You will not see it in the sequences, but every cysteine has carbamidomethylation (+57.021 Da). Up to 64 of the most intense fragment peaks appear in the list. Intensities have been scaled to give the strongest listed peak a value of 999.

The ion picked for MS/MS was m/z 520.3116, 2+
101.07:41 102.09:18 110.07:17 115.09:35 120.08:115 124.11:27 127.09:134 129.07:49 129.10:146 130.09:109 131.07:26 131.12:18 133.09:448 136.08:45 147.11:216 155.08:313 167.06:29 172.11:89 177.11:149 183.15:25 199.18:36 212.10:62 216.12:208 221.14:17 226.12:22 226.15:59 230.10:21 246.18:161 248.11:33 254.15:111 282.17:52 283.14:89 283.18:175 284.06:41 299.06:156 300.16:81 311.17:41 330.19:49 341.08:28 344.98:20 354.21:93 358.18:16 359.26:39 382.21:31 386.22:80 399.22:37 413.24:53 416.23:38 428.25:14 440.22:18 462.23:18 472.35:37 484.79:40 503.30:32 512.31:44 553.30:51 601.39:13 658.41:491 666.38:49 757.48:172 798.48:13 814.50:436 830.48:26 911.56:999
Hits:
  AGPGVGELIVK	99%
Modifications: none
Calculated mass: 1038.6073 Da
Precursor error: +1.3 ppm
Bond coverage: 10 of 10
Measured neutral mass: 1038.609 Da
Order not shown by the fragments: none
Annotation:
y(9)	911.56
y(6)	658.41
y(8)	814.50
internal GP	155.08
y(1)	147.11
y(7)	757.48
y(2)	246.18
y(1)-H2O	129.10
internal GP-CO	127.09
y(1)-NH3	130.09
a(5)	354.21
b(4)	283.14
internal GEL	300.16
internal GPG	212.10
internal GELI	413.24
internal PGVGEL	553.30
b(2)	129.07
a(2)	101.07
internal GPGV	311.17
y(10)^2	484.79
y(3)	359.26
y(4)	472.35
internal VGEL	399.22
b(5)	382.21
b(3)	226.12
internal PGVGE	440.22
y(5)	601.39

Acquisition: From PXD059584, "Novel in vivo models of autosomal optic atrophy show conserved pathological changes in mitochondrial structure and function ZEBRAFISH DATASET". The sample derives from Danio rerio. The sample: material: larval heads. Enzyme: trypsin. Tandem mass spectra were obtained on Q Exactive. The software merged each recognised isotope cluster into one peak at charge 1.